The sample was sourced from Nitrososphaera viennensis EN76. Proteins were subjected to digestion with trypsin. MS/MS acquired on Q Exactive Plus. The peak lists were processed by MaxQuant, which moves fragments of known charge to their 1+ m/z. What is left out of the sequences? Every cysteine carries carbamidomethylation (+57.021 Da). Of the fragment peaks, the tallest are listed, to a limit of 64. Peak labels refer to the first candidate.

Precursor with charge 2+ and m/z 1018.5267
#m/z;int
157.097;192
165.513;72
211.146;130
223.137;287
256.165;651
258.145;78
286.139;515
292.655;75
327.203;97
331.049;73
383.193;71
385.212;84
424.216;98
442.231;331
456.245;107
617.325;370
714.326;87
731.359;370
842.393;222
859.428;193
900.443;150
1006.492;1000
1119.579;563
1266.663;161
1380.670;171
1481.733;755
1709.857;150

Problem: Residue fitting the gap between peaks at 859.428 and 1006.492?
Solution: With a residue mass of 147.068, phenylalanine (F) matches the gap of 147.064.

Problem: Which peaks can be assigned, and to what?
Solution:
| m/z | ion |
|---|---|
| 617.325 | y6 |
| 731.359 | y7 |
| 859.428 | y8 |
| 1006.492 | y9 |
| 1119.579 | y10 |
| 1266.663 | y11 |
| 1380.670 | y12 |
| 1481.733 | y13 |
| 1709.857 | y15 |
| 157.097 | b2 |
| 256.165 | b3 |
| 327.203 | b4 |
| 442.231 | b5 |
| 258.145 | y2-H2O |
| 842.393 | y8-NH3 |
| 424.216 | b5-H2O |
| 900.443 | b9-NH3 |
| 286.139 | VAD internal |

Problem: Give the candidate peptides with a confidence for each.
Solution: GVVADITNFIFQNGGNIEK, 99%

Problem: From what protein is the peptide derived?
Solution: Formyltetrahydrofolate deformylase (purU, A0A060HHR1), residues 31 to 49.

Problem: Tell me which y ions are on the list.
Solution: y6, y7, y8, y9, y10, y11, y12, y13 and y15.